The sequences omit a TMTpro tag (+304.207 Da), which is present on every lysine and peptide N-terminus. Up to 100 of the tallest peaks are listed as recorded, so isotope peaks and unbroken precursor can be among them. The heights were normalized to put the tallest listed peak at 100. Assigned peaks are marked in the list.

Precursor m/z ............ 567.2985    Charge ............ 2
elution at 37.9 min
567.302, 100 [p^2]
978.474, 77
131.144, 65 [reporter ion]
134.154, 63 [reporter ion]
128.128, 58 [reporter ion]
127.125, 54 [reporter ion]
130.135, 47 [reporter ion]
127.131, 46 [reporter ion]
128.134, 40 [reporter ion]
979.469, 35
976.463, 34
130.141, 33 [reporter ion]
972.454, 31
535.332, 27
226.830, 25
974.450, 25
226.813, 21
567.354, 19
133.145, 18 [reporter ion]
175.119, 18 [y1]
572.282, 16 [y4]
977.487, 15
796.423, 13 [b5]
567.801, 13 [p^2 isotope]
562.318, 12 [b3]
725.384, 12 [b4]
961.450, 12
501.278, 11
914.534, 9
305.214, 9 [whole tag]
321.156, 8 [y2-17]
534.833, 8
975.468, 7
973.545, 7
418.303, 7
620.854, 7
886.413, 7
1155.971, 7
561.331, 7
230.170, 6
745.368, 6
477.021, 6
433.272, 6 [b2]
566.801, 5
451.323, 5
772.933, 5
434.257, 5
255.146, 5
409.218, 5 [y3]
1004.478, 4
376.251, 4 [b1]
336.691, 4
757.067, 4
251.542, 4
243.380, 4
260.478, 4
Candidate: AGQ(+0.98)YAYR
Estimated probability: 0.98
Also possible: none
Modifications: deamidation on Q3 | Chemical formula: C45[13C]7H77N11[15N]2O15 | Intensity explained: 58% | Cleavages seen: 6 of 6

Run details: Enzyme: trypsin. Measured on Orbitrap Fusion Lumos.